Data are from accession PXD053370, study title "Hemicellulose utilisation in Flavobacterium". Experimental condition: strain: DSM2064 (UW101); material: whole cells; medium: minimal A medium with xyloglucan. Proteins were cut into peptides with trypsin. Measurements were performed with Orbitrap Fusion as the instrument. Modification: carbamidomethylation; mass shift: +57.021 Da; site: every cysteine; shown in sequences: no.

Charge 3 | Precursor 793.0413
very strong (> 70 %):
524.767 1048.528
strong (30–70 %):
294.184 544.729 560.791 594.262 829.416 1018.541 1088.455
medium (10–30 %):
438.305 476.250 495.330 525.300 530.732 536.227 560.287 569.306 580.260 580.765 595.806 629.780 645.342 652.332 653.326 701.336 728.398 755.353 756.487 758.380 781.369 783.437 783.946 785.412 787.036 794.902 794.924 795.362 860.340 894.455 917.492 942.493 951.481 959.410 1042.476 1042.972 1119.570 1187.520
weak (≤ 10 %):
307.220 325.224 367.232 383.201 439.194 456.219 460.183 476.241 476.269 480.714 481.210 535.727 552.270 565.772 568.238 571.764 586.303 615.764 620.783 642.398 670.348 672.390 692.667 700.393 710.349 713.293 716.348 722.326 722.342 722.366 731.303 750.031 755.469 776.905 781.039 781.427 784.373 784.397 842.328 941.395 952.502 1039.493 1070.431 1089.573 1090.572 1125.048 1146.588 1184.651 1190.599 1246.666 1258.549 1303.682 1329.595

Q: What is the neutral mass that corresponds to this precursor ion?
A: Multiplying (m/z − 1.00728) by 3 gives a neutral mass of 2376.102 Da.

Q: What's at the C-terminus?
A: The residue is lysine (K).

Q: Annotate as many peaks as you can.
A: y2 at 294.184 | int. TAEH at 439.194 | y8 2+ at 476.241 | y9 2+ at 524.767 | int. PGLEK at 525.300 | b9-H2O 2+ at 535.727 | b9-H2O 2+ M+1 at 536.227 | b9 2+ at 544.729 | y10 2+ at 560.287 | b5 at 568.238 | b10 2+ at 594.262 | y11 2+ at 595.806 | b11-H2O 2+ at 620.783 | b11 2+ at 629.780 | y12 2+ at 645.342 | y5 at 652.332 | y18 3+ at 692.667 | y13-NH3 2+ at 701.336 | b6-H2O at 713.293 | y19 3+ at 716.348 | b6 at 731.303 | y20 3+ at 750.031 | y6 at 781.369 | parent-H2O 3+ at 787.036 | b7-H2O at 842.328 | b7 at 860.340 | y7 at 894.455 | b8-H2O at 941.395 | y8 at 951.481 | b8 at 959.410 | b19 2+ at 1042.476 | b19 2+ M+1 at 1042.972 | y9 at 1048.528 | b9-H2O at 1070.431 | b9 at 1088.455 | y10 at 1119.570 | b10 at 1187.520 | y11 at 1190.599 | b11 at 1258.549 | b12 at 1329.595

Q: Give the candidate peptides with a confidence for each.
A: ETAEHYEVEVAAPGLEKDDFK
Certainty: high
Competing matches: none
Apparently also in the isolation window: KPVIGFIAGETAPAGR (2+, m/z 792.45): b3 at 325.224 | b4 at 438.305 | b5 at 495.330 | b6 at 642.398 | y8 at 758.380 | y9 at 829.416 | y10 at 942.493 | y11 at 1089.573 | y12 at 1146.588